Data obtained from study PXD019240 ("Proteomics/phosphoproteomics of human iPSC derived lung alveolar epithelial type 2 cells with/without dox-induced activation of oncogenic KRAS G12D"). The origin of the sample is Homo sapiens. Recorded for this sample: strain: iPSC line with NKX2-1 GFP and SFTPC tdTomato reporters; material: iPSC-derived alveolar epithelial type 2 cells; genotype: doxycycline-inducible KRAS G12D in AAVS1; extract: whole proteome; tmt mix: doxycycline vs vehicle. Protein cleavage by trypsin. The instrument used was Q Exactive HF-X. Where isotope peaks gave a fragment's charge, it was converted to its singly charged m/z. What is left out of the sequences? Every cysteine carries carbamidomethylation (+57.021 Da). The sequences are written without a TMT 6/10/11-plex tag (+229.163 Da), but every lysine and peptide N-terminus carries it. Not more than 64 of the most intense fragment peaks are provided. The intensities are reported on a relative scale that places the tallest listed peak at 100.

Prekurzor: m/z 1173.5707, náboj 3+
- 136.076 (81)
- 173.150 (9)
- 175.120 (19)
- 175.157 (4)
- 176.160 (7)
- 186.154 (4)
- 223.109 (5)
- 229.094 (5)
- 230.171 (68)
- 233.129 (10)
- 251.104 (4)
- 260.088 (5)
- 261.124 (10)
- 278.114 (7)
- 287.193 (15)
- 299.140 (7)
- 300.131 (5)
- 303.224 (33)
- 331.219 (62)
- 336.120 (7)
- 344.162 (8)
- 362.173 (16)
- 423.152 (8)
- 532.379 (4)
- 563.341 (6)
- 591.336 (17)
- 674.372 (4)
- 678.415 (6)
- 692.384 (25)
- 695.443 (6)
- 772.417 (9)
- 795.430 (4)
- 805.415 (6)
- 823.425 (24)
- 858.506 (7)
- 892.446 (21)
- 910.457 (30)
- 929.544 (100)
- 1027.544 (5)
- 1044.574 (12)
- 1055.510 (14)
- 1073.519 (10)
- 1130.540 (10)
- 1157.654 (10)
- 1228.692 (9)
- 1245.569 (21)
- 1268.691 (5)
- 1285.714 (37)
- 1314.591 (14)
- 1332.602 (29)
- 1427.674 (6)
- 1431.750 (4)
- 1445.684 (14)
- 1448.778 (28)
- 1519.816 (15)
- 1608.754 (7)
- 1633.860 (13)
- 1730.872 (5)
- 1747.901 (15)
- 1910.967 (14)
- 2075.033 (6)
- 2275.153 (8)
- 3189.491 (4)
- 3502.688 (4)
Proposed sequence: TPYTMSYGDSLYYNNAYGALDAYYKR [0.99]
Mass error: -0.1 ppm
Intensity explained: 92%
Cleavages seen: 24 of 25
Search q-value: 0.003
Precursor neutral mass: 3517.690 Da
Residues whose order the peaks leave open: P2-Y3
Interpreted peaks: 136.076 [Imm-Y], 175.120 [y1], 223.109 [internal SY-CO], 229.094 [internal NN], 230.171 [whole tag], 233.129 [internal PY-CO], 251.104 [internal SY], 260.088 [internal GDS], 261.124 [internal PY], 278.114 [internal YN], 300.131 [internal NNA], 303.224 [a1], 331.219 [b1], 336.120 [internal YGD], 344.162 [internal PYT-H2O], 362.173 [internal PYT], 423.152 [internal SYGD], 532.379 [y2], 563.341 [a3], 591.336 [b3], 674.372 [b4-H2O], 678.415 [y3-NH3], 692.384 [b4], 695.443 [y3], 795.430 [a5], 805.415 [b5-H2O], 823.425 [b5], 858.506 [y4], 892.446 [b6-H2O], 910.457 [b6], 929.544 [y5], 1027.544 [y6-NH3], 1044.574 [y6], 1055.510 [b7-H2O], 1073.519 [b7], 1130.540 [b8], 1157.654 [y7], 1228.692 [y8], 1245.569 [b9], 1268.691 [y9-NH3], 1285.714 [y9], 1314.591 [b10-H2O], 1332.602 [b10], 1427.674 [b11-H2O], 1431.750 [y10-NH3], 1445.684 [b11], 1448.778 [y10], 1519.816 [y11], 1608.754 [b12], 1633.860 [y12], 1730.872 [y13-NH3], 1747.901 [y13], 1910.967 [y14]